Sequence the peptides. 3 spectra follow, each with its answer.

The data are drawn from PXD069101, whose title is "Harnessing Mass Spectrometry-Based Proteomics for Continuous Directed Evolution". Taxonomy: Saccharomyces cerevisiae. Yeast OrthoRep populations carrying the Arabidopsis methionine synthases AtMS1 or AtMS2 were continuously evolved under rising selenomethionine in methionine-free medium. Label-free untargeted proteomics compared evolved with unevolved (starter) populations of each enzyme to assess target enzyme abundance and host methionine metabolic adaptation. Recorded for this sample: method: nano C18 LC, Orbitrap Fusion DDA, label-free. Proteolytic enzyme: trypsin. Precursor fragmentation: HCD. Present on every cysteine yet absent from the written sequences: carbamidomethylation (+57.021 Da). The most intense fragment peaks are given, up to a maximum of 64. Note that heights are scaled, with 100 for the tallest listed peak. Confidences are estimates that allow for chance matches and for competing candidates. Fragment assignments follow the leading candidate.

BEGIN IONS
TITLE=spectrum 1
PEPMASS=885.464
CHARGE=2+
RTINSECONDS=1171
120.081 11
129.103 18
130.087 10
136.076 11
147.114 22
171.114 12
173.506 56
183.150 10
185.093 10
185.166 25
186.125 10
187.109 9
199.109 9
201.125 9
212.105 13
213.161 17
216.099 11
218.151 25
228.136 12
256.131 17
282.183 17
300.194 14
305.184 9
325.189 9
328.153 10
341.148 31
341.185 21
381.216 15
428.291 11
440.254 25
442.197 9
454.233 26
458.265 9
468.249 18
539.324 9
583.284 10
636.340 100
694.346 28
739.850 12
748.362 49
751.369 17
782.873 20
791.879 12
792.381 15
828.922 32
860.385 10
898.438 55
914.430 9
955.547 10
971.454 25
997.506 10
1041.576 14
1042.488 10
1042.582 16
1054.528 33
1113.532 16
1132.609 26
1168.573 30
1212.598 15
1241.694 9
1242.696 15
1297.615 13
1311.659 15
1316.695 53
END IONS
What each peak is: 129.103 = y(1)-H2O | 130.087 = y(1)-NH3 | 136.076 = imm Y | 147.114 = y(1) | 183.150 = a(2) | 201.125 = y(2)-NH3 | 218.151 = y(2) | 325.189 = b(3) | 341.148 = internal-PNE | 454.233 = b(4) | 828.922 = y(15)^2 | 1132.609 = y(10) | 1316.695 = y(12)
Suggested sequence: IPNEPSPGYNIEQLAK, high, 90%
Modified residues: none; Calculated mass: 1768.8996 Da; Intensity explained: 23%

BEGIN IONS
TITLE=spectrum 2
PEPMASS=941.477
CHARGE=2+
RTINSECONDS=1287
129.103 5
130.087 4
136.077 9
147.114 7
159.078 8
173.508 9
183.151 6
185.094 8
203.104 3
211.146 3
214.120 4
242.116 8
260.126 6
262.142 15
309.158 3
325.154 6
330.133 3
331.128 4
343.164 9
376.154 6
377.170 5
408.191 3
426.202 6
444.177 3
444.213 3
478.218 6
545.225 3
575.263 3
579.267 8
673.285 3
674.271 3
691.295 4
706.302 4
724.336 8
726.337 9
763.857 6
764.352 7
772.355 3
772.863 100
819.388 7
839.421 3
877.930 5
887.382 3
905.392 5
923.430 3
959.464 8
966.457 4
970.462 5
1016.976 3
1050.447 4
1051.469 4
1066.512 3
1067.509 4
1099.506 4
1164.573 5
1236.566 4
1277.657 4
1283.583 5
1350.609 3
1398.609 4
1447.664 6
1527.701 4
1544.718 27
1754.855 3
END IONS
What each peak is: 129.103 = y(1)-H2O | 130.087 = y(1)-NH3 | 136.077 = imm Y | 147.114 = y(1) | 923.430 = y(8) | 1164.573 = y(10) | 1277.657 = y(11)
Suggested sequence: QFESLLLQNDYQNAAK, high, 90%
Modified residues: none; Calculated mass: 1880.9268 Da; Intensity explained: 9%

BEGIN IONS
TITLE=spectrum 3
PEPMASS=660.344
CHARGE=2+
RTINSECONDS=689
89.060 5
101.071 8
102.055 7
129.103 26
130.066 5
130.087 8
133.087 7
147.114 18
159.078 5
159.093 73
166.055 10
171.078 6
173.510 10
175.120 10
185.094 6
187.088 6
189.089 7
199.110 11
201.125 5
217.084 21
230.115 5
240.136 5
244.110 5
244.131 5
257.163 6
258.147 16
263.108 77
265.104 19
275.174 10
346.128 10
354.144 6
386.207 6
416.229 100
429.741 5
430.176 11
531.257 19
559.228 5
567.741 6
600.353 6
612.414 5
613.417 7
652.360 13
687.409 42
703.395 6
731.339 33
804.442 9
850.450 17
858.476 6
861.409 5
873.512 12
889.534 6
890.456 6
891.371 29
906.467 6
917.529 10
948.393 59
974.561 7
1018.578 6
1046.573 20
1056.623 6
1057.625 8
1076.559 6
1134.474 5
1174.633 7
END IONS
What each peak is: 102.055 = imm E | 129.103 = y(1)-H2O | 130.087 = y(1)-NH3 | 147.114 = y(1) | 189.089 = a(2) | 201.125 = y(2)-NH3 | 217.084 = b(2) | 346.128 = b(3) | 687.409 = y(7) | 873.512 = y(9) | 974.561 = y(10)
Suggested sequence: TDETSVPLTSAAK, high, 90%
Modified residues: none; Calculated mass: 1318.6616 Da; Intensity explained: 18%